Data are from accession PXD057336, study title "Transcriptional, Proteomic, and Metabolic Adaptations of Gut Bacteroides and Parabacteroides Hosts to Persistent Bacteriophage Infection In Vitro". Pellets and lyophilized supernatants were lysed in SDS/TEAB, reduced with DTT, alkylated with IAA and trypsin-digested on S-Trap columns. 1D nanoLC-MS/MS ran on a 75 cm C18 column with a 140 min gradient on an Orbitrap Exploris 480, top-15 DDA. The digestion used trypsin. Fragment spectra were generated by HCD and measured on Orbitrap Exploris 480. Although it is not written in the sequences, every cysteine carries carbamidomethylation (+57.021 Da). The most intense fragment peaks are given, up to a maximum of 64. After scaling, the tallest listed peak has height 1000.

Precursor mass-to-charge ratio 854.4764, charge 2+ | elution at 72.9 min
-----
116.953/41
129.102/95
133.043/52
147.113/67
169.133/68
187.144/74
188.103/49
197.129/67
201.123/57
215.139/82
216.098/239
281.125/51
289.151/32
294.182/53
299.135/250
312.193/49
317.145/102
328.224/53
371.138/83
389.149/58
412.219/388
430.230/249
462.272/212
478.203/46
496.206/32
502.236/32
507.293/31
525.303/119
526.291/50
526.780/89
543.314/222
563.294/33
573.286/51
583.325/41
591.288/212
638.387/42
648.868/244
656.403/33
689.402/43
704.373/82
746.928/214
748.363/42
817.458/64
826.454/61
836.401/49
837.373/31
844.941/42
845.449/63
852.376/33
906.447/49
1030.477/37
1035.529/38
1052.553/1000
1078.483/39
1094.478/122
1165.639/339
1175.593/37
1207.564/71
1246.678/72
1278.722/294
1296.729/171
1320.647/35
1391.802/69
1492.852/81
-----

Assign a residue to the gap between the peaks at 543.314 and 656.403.
Difference 113.089, in line with leucine or isoleucine (L/I) (residue mass 113.084).

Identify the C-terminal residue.
K, that is, lysine.

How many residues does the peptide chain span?
Residues: 15.

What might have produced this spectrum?
NTTIIIPEHNIPAFK
Posterior probability: 99%
Next best: -

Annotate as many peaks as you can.
129.102,y1-H2O+
147.113,y1+
187.144,internal-TI-CO
188.103,a2+
197.129,internal-TI-H2O
215.139,internal-TI
216.098,b2+
289.151,a3+
294.182,y2+
299.135,b3-H2O+
317.145,b3+
328.224,internal-TII
412.219,b4-H2O+
430.230,b4+
462.272,y4+
478.203,internal-PEHN
525.303,b5-H2O+
526.291,b5-NH3+
526.780,y9++
543.314,b5+
583.325,y10++
591.288,internal-PEHNI
638.387,b6-H2O+
656.403,b6+
689.402,y6+
746.928,y13++
826.454,y7+
1035.529,y9-NH3+
1052.553,y9+
1165.639,y10+
1246.678,b11+
1278.722,y11+
1391.802,y12+
1492.852,y13+

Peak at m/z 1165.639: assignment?
m/z 1165.639 is identified as y10+, representing the last 10 residues (IPEHNIPAFK), charge 1+.

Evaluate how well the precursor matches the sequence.
The calculated m/z equals 854.4751; accordingly, the error equals +1.6 ppm.